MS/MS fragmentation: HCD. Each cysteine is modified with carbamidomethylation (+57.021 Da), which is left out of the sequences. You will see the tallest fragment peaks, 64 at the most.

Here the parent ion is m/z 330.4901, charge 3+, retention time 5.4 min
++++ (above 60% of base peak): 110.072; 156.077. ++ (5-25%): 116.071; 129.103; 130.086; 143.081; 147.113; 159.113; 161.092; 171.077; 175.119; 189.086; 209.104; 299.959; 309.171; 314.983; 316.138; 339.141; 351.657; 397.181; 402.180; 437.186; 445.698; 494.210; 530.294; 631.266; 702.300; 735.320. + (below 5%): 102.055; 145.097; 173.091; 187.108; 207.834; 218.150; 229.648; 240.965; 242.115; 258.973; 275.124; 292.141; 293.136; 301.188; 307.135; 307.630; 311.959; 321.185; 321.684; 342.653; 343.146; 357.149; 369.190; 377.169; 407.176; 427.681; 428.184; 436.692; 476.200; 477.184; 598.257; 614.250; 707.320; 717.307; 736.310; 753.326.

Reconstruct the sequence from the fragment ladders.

Precursor: m/z 330.4901; charge: 3+; neutral mass: 988.448 Da.

Beginning at water plus a proton (19.018), read the y ions from the C-terminus:
y1 156.077: +137.059 = H
y2 293.136: +137.059 = H
y3 407.176: +114.040 = N
y4 494.210: +87.034 = S
y5 631.266: +137.056 = H
y6 702.300: +71.034 = A
From the final y ion to the whole peptide (MH+): 287.16 = a gap that fits M + R (order open)

That gives <gap 287.16>AHSNHH; these steps do not settle the rest.

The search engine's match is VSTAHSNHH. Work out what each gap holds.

- VST: calculated 287.148, observed 287.16
Whole peptide: calculated 988.447 Da, measured 988.448.

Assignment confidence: 99%
Explained peaks:
imm(H)	110.072
TA-CO internal	145.097
y1+	156.077
a2+	159.113
ST-CO internal	161.092
ST-H2O internal	171.077
TA internal	173.091
b2+	187.108
ST internal	189.086
AH internal	209.104
y2-H2O+	275.124
b6++	292.141
y2+	293.136
y5-H2O++	307.135
y5++	316.138
HSN internal	339.141
y6-H2O++	342.653
y6-NH3++	343.146
y6++	351.657
STAH internal	397.181
y7++	402.180
y3+	407.176
y8-H2O++	436.692
y8-NH3++	437.186
y8++	445.698
y4-H2O+	476.200
y4-NH3+	477.184
y4+	494.210
y5+	631.266
y6+	702.300